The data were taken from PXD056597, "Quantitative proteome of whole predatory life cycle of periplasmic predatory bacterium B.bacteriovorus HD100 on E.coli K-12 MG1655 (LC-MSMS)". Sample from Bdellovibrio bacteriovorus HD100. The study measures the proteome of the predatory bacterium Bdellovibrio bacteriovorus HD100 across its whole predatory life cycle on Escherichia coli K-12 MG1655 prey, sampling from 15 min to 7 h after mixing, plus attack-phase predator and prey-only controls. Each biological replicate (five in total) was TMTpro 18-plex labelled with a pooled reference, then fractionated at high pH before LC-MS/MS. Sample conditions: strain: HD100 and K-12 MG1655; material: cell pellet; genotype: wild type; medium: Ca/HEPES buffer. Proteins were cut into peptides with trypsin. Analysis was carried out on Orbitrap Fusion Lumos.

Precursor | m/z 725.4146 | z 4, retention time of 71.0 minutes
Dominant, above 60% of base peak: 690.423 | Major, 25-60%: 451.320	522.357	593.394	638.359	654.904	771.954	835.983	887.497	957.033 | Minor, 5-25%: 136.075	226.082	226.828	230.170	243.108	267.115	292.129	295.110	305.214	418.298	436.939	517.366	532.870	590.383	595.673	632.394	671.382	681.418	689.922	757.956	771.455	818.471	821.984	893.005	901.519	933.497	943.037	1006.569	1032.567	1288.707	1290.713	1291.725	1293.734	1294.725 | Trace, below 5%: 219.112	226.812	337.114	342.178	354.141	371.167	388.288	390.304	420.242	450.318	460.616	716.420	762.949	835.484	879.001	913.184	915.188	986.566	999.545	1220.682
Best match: (tmtpro)-ITLK(tmtpro)DEAYQNQVYMAAK(tmtpro)
Confidence: 0.90
Runners-up: none found
Modifications: a TMTpro tag on the N-terminus, a TMTpro tag on K4 and a TMTpro tag on K17
Calculated monoisotopic mass: 2897.6143 Da
Mass error: +5.2 ppm
Explained intensity: 66%
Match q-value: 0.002
From protein: Small ribosomal subunit protein uS4B (rpsD2, Q6MIP0)
Neutral mass: 2897.629 Da
Peak assignments:
136.08	immonium Y
243.11	int QN
267.12	int YM-CO
292.13	int YQ
295.11	int YM
305.21	whole tag
342.18	int NQV
371.17	int QNQ
390.30	a1
418.30	b1
451.32	y1
522.36	y2
532.87	b4²⁺
590.38	b5²⁺
593.39	y3
654.90	b6²⁺
681.42	b7-H2O²⁺
690.42	b7²⁺
762.95	b8-H2O²⁺
771.95	b8²⁺
835.98	b9²⁺
887.50	y5
893.01	b10²⁺
957.03	b11²⁺
986.57	y6
1006.57	b12²⁺